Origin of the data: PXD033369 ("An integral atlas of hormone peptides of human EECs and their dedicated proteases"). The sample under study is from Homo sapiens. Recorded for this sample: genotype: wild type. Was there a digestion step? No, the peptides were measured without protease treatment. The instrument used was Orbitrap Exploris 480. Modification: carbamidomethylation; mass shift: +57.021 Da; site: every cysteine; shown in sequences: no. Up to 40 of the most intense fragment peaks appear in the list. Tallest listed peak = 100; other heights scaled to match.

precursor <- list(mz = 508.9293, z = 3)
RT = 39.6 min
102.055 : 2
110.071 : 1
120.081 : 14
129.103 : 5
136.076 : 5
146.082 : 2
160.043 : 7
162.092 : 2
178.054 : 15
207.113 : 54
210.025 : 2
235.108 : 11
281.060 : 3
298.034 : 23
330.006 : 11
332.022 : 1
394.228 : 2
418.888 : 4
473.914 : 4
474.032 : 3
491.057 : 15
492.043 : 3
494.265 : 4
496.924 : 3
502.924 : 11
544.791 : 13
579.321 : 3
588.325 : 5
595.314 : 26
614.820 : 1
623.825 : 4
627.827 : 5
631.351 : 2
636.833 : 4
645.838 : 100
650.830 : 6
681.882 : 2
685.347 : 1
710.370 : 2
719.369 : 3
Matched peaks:
y6^2+: 394.228
y8^2+ +AE: 494.265
y9^2+ +T: 544.791
y10^2+ +T: 595.314
y11^2+ +T: 645.838
y12^2+ +F: 719.369
b2 +SF: 235.108
y11-H2O^2+: 636.833
y12-H2O^2+: 710.370
a2: 207.113
p-H2O^3+: 502.924
imm(E): 102.055
imm(F): 120.081
Hits:
  SFTTTAEREIVRD: confident, 99%
Modified residues: none; Chemical formula: C64H105N19O24; Monoisotopic mass: 1523.7580 Da; Mass error: +5.3 ppm; Intensity explained: 64%; Residues whose order the peaks leave open: A6-E7, R8-D13